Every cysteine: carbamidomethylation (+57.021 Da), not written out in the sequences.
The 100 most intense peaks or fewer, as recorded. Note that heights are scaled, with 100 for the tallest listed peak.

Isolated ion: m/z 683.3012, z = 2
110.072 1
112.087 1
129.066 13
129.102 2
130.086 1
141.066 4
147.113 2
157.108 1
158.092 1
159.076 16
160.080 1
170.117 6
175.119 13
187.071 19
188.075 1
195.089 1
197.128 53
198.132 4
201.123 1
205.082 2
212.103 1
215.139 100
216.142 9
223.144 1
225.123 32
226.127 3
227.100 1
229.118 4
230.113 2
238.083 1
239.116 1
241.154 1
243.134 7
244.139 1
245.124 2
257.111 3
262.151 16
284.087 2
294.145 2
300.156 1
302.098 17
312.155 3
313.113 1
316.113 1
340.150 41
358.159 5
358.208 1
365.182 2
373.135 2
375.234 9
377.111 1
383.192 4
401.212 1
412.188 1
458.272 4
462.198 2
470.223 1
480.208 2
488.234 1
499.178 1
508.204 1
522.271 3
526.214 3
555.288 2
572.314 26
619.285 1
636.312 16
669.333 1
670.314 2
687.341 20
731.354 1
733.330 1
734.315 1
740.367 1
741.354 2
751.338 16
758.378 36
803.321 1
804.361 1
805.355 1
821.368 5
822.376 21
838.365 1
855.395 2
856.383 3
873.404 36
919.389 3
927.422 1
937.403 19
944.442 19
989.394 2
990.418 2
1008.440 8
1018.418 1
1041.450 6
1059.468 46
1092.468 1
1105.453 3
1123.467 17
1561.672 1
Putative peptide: EIDADADNM[Oxidation]LSR 99%
Modified residues: oxidation on M9
Formula: C53H88N16O24S
Precursor mass error: +0.0 ppm
Explained intensity: 80%
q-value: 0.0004
Observed mass: 1364.588 Da
Order not fixed by the main ion series: E1-I2
Assignments: 175.12 [y1], 262.15 [y2], 375.23 [y3], 522.27 [y4], 636.31 [y5], 751.34 [y6], 822.38 [y7], 937.40 [y8], 1008.44 [y9], 1123.47 [y10], 243.13 [b2], 358.16 [b3], 157.11 [y1-H2O], 158.09 [y1-NH3], 244.14 [y2-H2O], 245.12 [y2-NH3], 358.21 [y3-NH3], 458.27 [y4-CH4SO], 572.31 [y5-CH4SO], 619.29 [y5-NH3], 687.34 [y6-CH4SO], 733.33 [y6-H2O], 734.32 [y6-NH3], 758.38 [y7-CH4SO], 804.36 [y7-H2O], 805.36 [y7-NH3], 873.40 [y8-CH4SO], 919.39 [y8-H2O], 944.44 [y9-CH4SO], 1059.47 [y10-CH4SO], 1105.45 [y10-H2O], 225.12 [b2-H2O], 340.15 [b3-H2O], 526.21 [b5-H2O], 215.14 [a2], 159.08 [int(DA-CO)], 187.07 [int(DA)], 201.12 [int(LS)], 229.12 [int(ID)], 300.16 [int(IDA)], 302.10 [int(DAD)], 373.14 [int(DADA)], 377.11 [int(DNM[Oxidation])], 462.20 [int(NM[Oxidation]LS)], 112.09 [immonium R-NH3], 160.08 [int(DA-CO) isotope], 188.08 [int(DA) isotope], 216.14 [a2 isotope], 226.13 [b2-H2O isotope]

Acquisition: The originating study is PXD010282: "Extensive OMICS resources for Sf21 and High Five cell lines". Species in the dataset: Spodoptera frugiperda and Trichoplusia ni. Proteins were cut into peptides with trypsin. Charge deconvolution was applied to those fragments whose charge was readable.